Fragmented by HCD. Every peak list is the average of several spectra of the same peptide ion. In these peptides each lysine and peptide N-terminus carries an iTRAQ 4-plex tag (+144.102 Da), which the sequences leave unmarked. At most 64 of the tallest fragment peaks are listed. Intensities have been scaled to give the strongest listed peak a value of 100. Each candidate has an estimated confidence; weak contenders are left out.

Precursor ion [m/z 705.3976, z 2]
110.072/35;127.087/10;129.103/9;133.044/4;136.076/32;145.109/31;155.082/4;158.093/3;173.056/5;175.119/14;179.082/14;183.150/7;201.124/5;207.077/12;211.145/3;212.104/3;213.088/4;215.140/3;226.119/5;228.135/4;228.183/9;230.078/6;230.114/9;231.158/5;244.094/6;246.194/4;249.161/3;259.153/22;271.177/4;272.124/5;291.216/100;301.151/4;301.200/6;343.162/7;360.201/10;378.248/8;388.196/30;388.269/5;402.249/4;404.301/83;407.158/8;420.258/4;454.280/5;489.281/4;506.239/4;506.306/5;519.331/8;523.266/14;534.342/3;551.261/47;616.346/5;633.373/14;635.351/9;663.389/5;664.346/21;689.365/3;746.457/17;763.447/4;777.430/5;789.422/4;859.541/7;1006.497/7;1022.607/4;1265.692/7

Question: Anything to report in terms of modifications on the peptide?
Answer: None.

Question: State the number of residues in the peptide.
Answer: The peptide has 9 residues.

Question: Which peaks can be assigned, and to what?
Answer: 291.216 -> y1 +K | 404.301 -> y2 +I | 519.331 -> y3 +D | 633.373 -> y4 +N | 746.457 -> y5 +L | 859.541 -> y6 +I | 1022.607 -> y7 +Y | 259.153 -> b1 +N | 388.196 -> b2 +E | 551.261 -> b3 +Y | 664.346 -> b4 +I | 777.430 -> b5 +L | 1006.497 -> b7 +ND | 616.346 -> y4-17 | 231.158 -> a1 | 360.201 -> a2 | 523.266 -> a3 | 228.135 -> internal-LN | 230.078 -> internal-ND | 343.162 -> internal-LND | 136.076 -> imm Y | 145.109 -> whole tag

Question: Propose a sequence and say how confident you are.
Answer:
1) NEYILNDIK (very high)